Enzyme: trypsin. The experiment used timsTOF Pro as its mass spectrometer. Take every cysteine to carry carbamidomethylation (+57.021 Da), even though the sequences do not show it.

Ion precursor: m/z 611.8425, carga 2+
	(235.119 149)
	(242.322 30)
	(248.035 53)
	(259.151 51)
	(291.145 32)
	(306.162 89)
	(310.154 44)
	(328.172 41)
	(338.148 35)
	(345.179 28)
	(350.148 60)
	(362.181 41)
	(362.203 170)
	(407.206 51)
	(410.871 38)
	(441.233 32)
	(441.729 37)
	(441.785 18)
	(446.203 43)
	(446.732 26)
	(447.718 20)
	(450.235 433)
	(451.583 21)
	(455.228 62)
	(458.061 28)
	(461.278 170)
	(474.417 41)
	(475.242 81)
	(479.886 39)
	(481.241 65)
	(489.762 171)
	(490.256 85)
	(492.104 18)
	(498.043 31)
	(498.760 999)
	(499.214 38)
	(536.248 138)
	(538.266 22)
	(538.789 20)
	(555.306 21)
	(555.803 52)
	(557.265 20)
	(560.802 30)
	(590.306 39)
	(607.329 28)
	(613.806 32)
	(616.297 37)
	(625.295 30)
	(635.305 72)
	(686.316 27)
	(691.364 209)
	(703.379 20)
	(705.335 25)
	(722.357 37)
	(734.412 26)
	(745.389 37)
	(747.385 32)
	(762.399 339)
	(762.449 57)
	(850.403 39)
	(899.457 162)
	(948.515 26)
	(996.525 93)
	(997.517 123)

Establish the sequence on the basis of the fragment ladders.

The precursor m/z of 611.8425 at charge 2+ translates to a neutral mass of 1221.670 Da.

The y ions, taken from the C-terminus, build up from water plus a proton (19.018):
y ion 362.203: +343.185 = a stretch that the mass alone does not identify
y ion 590.306: +228.103 = a gap that fits D + L/I, or E + V, or M + P, or N + N (order open)
y ion 691.364: +101.058 = T
y ion 899.457: +208.093 = a gap that fits A + H (order open)
y ion 996.525: +97.068 = P
From the end of the y ladder to the whole peptide (MH+): 226.15 = perhaps L/I + L/I

b ladder (N-terminus first), start = proton (1.007):
b ion 461.278: +460.271 = a stretch that the mass alone does not identify
b ion 762.399: +301.121 = a gap that fits D + W (order open)
b ion 948.515: +186.116 = a gap that fits S + V (order open)
Remaining mass between the last b ion and MH+ - H2O: 256.15 = a gap that fits K + Q (order open)

b 461.278 plus y 899.457 differs from the neutral mass plus two protons by 137.05 = H
b 461.278 plus y 691.364 differs from the neutral mass plus two protons by 71.04 = A
b 762.399 plus y 590.306 differs from the neutral mass plus two protons by 129.02 = E
b 762.399 plus y 362.203 differs from the neutral mass plus two protons by 99.08 = V
b 948.515 plus y 362.203 differs from the neutral mass plus two protons by 87.03 = S

That gives [226.15 Da]PHATEVS[256.15 Da]; these steps do not settle the rest.

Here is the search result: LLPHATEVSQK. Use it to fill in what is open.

Gap 226.15 -> LL (226.168)
Gap 256.15 -> QK (256.154)
Total: 1221.672 Da calculated, 1221.670 Da from the precursor.

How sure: confident
Peak assignments: 362.203 y3+, 590.306 y5+, 691.364 y6+, 899.457 y8+, 450.235 y8++, 996.525 y9+, 498.760 y9++, 555.306 y10++, 461.278 b4+, 762.399 b7+, 948.515 b9+, 538.789 b10++, 345.179 y3-NH3+, 441.233 y8-H2O++, 489.762 y9-H2O++, 235.119 internal PH, 407.206 internal PHAT, 536.248 internal PHATE